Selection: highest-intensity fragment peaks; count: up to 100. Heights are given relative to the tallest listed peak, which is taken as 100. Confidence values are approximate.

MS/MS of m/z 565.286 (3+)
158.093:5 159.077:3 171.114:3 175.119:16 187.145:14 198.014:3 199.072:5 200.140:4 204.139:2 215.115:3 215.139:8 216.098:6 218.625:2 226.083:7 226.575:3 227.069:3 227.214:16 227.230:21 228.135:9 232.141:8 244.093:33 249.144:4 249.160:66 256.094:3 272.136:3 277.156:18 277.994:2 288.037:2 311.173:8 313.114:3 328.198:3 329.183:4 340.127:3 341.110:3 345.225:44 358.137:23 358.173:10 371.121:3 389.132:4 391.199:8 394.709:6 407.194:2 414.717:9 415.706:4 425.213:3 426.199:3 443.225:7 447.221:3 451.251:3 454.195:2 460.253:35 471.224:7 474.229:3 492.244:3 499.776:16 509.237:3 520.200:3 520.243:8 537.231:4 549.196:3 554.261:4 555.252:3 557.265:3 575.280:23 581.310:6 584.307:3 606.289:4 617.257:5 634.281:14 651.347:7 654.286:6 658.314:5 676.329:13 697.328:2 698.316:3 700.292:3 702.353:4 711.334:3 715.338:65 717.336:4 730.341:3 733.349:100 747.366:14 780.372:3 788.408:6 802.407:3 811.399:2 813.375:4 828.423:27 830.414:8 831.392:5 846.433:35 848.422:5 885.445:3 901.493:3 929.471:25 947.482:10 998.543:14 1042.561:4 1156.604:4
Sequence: YINENLTIGTDDLGR - 0.99
Calculated monoisotopic mass: 1692.8319 Da
Intensity explained: 77%
Bond coverage: 13 of 14
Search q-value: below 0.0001
Peak assignments: 158.093: y1-NH3, 159.077: int(GT), 171.114: int(IG), 175.119: y1, 187.145: int(LT-CO), 200.140: int(IN-CO), 215.115: y2-NH3, 215.139: int(LT), 216.098: int(NE-CO), 226.083: int(NE-H2O), 228.135: int(IN), 232.141: y2, 244.093: int(NE), 249.160: a2, 277.156: b2, 311.173: int(NLT-H2O), 328.198: y3-NH3, 329.183: int(NLT), 340.127: int(NEN-H2O), 345.225: y3, 358.137: int(NEN), 358.173: y7-H2O++, 389.132: int(GTDD), 391.199: b3, 414.717: y8-H2O++, 443.225: y4-NH3, 460.253: y4, 471.224: int(INEN), 492.244: a4, 520.243: b4, 557.265: y5-H2O, 575.280: y5, 606.289: a5, 617.257: b5-NH3, 634.281: b5, 658.314: y6-H2O, 676.329: y6, 715.338: y7-H2O, 730.341: b6-NH3, 733.349: y7, 747.366: b6, 828.423: y8-H2O, 830.414: b7-H2O, 831.392: b7-NH3, 846.433: y8, 848.422: b7, 929.471: y9-H2O, 947.482: y9, 1042.561: y10-H2O, 1156.604: y11-H2O

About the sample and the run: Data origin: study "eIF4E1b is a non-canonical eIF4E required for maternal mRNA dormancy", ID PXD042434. The analysed material came from Danio rerio. The digestion used trypsin. How were the ions fragmented? By HCD.